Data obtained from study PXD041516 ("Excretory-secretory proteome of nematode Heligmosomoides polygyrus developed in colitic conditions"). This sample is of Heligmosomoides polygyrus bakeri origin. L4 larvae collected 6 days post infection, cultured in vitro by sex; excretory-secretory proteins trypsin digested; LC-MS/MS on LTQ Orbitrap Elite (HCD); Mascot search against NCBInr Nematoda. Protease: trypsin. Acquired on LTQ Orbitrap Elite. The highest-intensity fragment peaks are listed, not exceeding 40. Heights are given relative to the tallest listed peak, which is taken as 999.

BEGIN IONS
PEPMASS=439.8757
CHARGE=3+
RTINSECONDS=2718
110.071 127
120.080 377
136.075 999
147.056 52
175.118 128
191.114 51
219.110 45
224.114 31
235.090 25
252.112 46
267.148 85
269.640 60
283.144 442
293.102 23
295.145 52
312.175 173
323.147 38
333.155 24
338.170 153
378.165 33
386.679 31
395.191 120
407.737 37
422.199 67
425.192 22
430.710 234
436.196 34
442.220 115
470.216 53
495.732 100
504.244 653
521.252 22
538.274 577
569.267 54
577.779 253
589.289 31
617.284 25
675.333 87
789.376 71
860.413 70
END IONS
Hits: {"YFFANHPEHR": "secure"}
Matched intensity: 90%
Backbone bonds with an ion: 8 of 9
Organism: Heligmosomoides polygyrus
Marked peaks: y1 (175.118), y2 (312.175), y4 (538.274), y4^2 (269.640), y5 (675.333), y5^2 (338.170), y6 (789.376), y6^2 (395.191), y7 (860.413), y7^2 (430.710), y8^2 (504.244), y9^2 (577.779), y4-17 (521.252), y6-17^2 (386.679), y7-17^2 (422.199), y8-17^2 (495.732), y9-17^2 (569.267), a2 (283.144), int(FF-28) (267.148), int(FF) (295.145), int(ANH) (323.147), int(FAN) (333.155), int(FANH) (470.216), immonium H (110.071), immonium F (120.080), immonium Y (136.075)